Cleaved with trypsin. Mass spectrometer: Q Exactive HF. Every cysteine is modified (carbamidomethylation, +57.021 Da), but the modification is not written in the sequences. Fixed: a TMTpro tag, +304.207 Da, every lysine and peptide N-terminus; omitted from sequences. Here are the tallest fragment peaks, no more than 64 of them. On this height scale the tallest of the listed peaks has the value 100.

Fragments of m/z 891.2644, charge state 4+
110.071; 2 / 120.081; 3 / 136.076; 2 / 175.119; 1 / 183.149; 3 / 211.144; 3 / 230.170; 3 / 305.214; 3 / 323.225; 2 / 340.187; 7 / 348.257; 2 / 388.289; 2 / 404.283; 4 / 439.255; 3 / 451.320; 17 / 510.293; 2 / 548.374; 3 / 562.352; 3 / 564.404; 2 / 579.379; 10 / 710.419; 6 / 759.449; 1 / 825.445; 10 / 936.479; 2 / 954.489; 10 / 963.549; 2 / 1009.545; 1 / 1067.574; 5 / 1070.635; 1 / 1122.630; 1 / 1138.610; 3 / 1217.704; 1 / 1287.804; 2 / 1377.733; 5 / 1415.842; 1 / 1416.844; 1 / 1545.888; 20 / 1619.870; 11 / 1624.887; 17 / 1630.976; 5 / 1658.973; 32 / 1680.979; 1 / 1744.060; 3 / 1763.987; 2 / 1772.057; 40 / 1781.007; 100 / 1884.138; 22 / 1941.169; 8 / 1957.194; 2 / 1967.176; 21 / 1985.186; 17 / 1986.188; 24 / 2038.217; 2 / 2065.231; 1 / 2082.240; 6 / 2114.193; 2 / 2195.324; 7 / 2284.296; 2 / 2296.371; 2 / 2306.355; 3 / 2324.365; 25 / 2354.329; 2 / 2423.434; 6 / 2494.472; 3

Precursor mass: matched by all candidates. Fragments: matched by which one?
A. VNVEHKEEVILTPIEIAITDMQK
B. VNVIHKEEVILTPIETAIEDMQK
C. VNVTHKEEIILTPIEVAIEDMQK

The answer is C, VNVTHKEEIILTPIEVAIEDMQK.

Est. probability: 99%
Annotation: 110.071 is imm H; 305.214 is whole tag; 340.187 is int PIE; 404.283 is b1; 439.255 is int PIEV; 451.320 is y1; 510.293 is int PIEVA; 562.352 is y2-NH3; 579.379 is y2; 710.419 is y3; 825.445 is y4; 936.479 is y5-H2O; 954.489 is y5; 1067.574 is y6; 1138.610 is y7; 1287.804 is b6; 1416.844 is b7; 1545.888 is b8; 1630.976 is a9; 1658.973 is b9; 1744.060 is a10; 1772.057 is b10; 1986.188 is b12; 2065.231 is b13-H2O